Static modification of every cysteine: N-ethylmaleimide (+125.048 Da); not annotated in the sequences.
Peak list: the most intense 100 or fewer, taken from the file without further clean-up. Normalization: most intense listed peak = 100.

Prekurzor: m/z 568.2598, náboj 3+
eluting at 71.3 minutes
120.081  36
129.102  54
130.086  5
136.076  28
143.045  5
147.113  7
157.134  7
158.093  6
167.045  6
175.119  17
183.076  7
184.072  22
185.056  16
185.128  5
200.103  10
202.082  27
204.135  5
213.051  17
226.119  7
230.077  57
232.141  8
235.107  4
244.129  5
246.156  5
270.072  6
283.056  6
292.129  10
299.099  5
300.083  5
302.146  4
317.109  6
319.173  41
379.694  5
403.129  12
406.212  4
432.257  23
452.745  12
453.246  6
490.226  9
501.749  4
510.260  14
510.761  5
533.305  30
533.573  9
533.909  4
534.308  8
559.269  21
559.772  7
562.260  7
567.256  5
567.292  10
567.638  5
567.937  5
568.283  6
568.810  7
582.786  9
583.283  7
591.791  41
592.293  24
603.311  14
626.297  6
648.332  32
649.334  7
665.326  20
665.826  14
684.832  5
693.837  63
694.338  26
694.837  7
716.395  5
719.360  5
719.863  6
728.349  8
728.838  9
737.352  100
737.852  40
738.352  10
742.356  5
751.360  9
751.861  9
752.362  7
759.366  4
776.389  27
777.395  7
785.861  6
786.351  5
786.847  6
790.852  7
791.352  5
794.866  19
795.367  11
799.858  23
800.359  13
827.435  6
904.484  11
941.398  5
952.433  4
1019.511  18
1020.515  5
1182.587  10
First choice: NDSGFYDKQDTISGR (confidence 0.99)
Modifications: none
Precursor mass error: -1.1 ppm
From protein: E3 ubiquitin-protein ligase hyd (hyd, P51592)
Position in protein: 1968-1982
Precursor neutral mass: 1701.758 Da
Order taken from the database: none
Fragment ions: 175.119 (y1), 232.141 (y2), 319.173 (y3), 432.257 (y4), 533.305 (y5), 648.332 (y6), 776.389 (y7), 904.484 (y8), 452.745 (y8²⁺), 1019.511 (y9), 510.260 (y9²⁺), 591.791 (y10²⁺), 665.326 (y11²⁺), 693.837 (y12²⁺), 737.352 (y13²⁺), 794.866 (y14²⁺), 230.077 (b2), 317.109 (b3), 158.093 (y1-NH3), 302.146 (y3-NH3), 759.366 (y7-NH3), 379.694 (y7-H2O²⁺), 501.749 (y9-NH3²⁺), 582.786 (y10-H2O²⁺), 684.832 (y12-H2O²⁺), 728.349 (y13-H2O²⁺), 728.838 (y13-NH3²⁺), 785.861 (y14-H2O²⁺), 786.351 (y14-NH3²⁺), 213.051 (b2-NH3), 299.099 (b3-H2O), 300.083 (b3-NH3), 202.082 (a2), 562.260 (p-H2O³⁺), 244.129 (int(DK)), 292.129 (int(SGF)), 120.081 (immonium F), 136.076 (immonium Y), 453.246 (y8²⁺+i), 510.761 (y9²⁺+i), 534.308 (y5+i), 583.283 (y10-H2O²⁺+i), 592.293 (y10²⁺+i), 649.334 (y6+i), 665.826 (y11²⁺+i), 694.338 (y12²⁺+i), 694.837 (y12²⁺+2i), 737.852 (y13²⁺+i), 738.352 (y13²⁺+2i), 777.395 (y7+i), 786.847 (y14-NH3²⁺+i), 795.367 (y14²⁺+i), 1020.515 (y9+i)

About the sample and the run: Origin (species): Drosophila melanogaster. Experimental condition: strain: S2R+; material: cells; genotype: control knockdown (lacZ dsRNA). The digest was prepared with trypsin. MS/MS on Q Exactive Plus, fragmentation by HCD.